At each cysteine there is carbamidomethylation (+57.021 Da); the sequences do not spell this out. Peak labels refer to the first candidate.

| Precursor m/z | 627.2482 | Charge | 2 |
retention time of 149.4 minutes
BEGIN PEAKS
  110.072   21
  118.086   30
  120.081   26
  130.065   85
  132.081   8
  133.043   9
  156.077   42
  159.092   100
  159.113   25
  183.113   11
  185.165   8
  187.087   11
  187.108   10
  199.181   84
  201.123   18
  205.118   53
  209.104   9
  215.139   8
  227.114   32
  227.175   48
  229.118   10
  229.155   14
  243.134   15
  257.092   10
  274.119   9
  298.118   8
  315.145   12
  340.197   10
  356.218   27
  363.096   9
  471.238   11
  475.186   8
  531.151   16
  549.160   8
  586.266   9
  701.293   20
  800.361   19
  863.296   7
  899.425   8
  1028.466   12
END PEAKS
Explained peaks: y1 +V at 118.086 | y2 +S at 205.118 | b3 +SDC at 363.096 | b5 +GE at 549.160 | b7 +WQ at 863.296 | y2-H2O at 187.108 | b5-H2O at 531.151 | imm. C(cam) at 133.043 | imm. W at 159.092
Assignment: SDCGEWQWSV
How sure: very high, 99%
Modified residues: only the fixed ones
Elemental formula: C54H72N14O19S
Taxon: Homo sapiens
Neutral mass: 1252.482 Da
Residues whose order the peaks leave open: S1-C3, G4-E5, W6-Q7

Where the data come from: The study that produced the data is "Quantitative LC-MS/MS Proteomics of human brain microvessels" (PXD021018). Organism: Homo sapiens. Sample conditions: material: brain microvessels; extract: tryptic peptides (FASP). Digestion protease: trypsin. Acquired on Q Exactive HF with HCD.